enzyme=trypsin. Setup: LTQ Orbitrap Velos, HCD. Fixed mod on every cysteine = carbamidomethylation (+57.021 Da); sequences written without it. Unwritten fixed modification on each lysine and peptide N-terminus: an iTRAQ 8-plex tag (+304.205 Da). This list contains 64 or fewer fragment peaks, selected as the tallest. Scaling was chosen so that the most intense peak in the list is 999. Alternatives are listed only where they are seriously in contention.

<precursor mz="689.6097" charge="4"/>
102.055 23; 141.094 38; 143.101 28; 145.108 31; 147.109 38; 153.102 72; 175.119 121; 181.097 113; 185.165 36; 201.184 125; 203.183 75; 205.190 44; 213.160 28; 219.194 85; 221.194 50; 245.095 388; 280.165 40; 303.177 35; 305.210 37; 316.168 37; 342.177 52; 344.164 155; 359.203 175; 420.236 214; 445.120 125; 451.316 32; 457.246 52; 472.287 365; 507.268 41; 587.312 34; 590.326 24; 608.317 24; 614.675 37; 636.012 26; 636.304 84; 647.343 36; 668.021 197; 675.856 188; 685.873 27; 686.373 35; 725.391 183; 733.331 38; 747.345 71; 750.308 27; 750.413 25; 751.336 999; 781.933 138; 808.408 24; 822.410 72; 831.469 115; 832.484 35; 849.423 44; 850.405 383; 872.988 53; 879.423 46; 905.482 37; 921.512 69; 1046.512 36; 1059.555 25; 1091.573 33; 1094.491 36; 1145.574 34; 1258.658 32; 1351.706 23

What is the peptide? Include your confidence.
DSEDVPM(+15.99)VLVGNKCDLPSR
How sure: confident, 99%

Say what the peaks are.
y1 (175.119), y3 (359.203), y4 (472.287), y5 (587.312), y6 (747.345), y7++ (590.326), y8++ (647.343), y9++ (675.856), y10++ (725.391), y11++ (781.933), y12++ (831.469), y14+++ (636.012), b1 (420.236), b2 (507.268), b3 (636.304), b4 (751.336), b5 (850.405), b7 (1094.491), y3-NH3 (342.177), b4-H2O (733.331), a3 (608.317), a5 (822.410), VL-CO internal (185.165), VL internal (213.160), PM(+15.99) internal (245.095), VPM(+15.99) internal (344.164), PM(+15.99)VL internal (457.246), Imm-E (102.055), intact tag (305.210)

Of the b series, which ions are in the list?
b1, b2, b3, b4, b5 and b7.

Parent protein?
GTPase KRas (Kras, P08644, Rattus norvegicus), residues 105 to 123.

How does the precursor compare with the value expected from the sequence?
Since the calculated m/z is 689.6108, the error works out to -1.6 ppm.